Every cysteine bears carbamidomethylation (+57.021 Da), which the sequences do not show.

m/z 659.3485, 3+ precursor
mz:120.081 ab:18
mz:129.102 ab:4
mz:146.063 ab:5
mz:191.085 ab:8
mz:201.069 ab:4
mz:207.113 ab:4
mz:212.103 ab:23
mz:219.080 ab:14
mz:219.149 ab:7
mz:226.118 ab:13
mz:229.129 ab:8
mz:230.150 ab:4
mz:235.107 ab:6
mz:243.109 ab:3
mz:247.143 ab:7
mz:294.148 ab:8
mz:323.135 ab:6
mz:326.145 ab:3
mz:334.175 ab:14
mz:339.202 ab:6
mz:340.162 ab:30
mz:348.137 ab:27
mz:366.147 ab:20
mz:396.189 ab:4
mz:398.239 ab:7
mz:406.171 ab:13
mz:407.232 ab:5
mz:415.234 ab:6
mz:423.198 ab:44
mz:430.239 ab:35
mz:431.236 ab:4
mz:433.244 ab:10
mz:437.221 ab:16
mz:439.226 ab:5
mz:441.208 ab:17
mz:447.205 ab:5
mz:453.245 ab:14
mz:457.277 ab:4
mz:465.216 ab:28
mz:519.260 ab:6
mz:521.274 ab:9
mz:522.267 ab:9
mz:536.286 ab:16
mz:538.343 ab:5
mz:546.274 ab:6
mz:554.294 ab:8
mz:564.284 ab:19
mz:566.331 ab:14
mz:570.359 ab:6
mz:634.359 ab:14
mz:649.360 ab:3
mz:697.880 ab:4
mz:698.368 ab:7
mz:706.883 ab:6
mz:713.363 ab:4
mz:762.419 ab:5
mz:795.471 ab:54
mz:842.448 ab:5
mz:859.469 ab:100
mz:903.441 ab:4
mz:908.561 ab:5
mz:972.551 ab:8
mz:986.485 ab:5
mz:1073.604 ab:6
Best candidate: MSFVVPNQTLPQLNIM[Oxidation]K
Estimated confidence: 99%
Alternatives: nothing close
Molecular formula: C88H146N22O25S2 | Monoisotopic mass: 1975.0271 Da | Matched intensity: 85% | Protein match: Inositol polyphosphate 5-phosphatase OCRL (OCRL, Q01968) | Position in protein: 397-413 | Species: Homo sapiens | Residues the ladder does not order: M1-S2, P6-Q8, M16-K17
Peak labels:
mz:120.081 ab:18 immonium F
mz:129.102 ab:4 y(1)-H2O
mz:146.063 ab:5 ?
mz:191.085 ab:8 a(2)
mz:201.069 ab:4 b(2)-H2O
mz:207.113 ab:4 internal SF-CO
mz:212.103 ab:23 internal PN
mz:219.080 ab:14 b(2)
mz:219.149 ab:7 internal FV-CO
mz:226.118 ab:13 internal PQ
mz:229.129 ab:8 ?
mz:230.150 ab:4 y(2)-CH4SO
mz:235.107 ab:6 internal SF
mz:243.109 ab:3 internal NQ
mz:247.143 ab:7 internal FV
mz:294.148 ab:8 y(2)
mz:323.135 ab:6 ?
mz:326.145 ab:3 ?
mz:334.175 ab:14 internal SFV
mz:339.202 ab:6 internal LPQ
mz:340.162 ab:30 internal PNQ
mz:348.137 ab:27 b(3)-H2O
mz:366.147 ab:20 b(3)
mz:396.189 ab:4 ?
mz:398.239 ab:7 y(7)-CH4SO++
mz:406.171 ab:13 ?
mz:407.232 ab:5 y(3)
mz:415.234 ab:6 ?
mz:423.198 ab:44 ?
mz:430.239 ab:35 y(7)++
mz:431.236 ab:4 ?
mz:433.244 ab:10 internal SFVV
mz:437.221 ab:16 a(4)
mz:439.226 ab:5 internal VPNQ
mz:441.208 ab:17 internal PNQT
mz:447.205 ab:5 b(4)-H2O
mz:453.245 ab:14 internal PQLN
mz:457.277 ab:4 y(4)-CH4SO
mz:465.216 ab:28 b(4)
mz:519.260 ab:6 ?
mz:521.274 ab:9 y(4)
mz:522.267 ab:9 ?
mz:536.286 ab:16 a(5)
mz:538.343 ab:5 ?
mz:546.274 ab:6 b(5)-H2O
mz:554.294 ab:8 internal PNQTL
mz:564.284 ab:19 b(5)
mz:566.331 ab:14 internal PQLNI
mz:570.359 ab:6 y(5)-CH4SO
mz:634.359 ab:14 y(5)
mz:649.360 ab:3 ?
mz:697.880 ab:4 y(12)-H2O++
mz:698.368 ab:7 y(12)-NH3++
mz:706.883 ab:6 y(12)++
mz:713.363 ab:4 internal PQLNIM[Oxidation]
mz:762.419 ab:5 y(6)
mz:795.471 ab:54 y(7)-CH4SO
mz:842.448 ab:5 y(7)-NH3
mz:859.469 ab:100 y(7)
mz:903.441 ab:4 b(8)
mz:908.561 ab:5 y(8)-CH4SO
mz:972.551 ab:8 y(8)
mz:986.485 ab:5 b(9)-H2O
mz:1073.604 ab:6 y(9)

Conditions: This sample is of Homo sapiens origin. Proteolytic enzyme: trypsin. Fragmentation by HCD.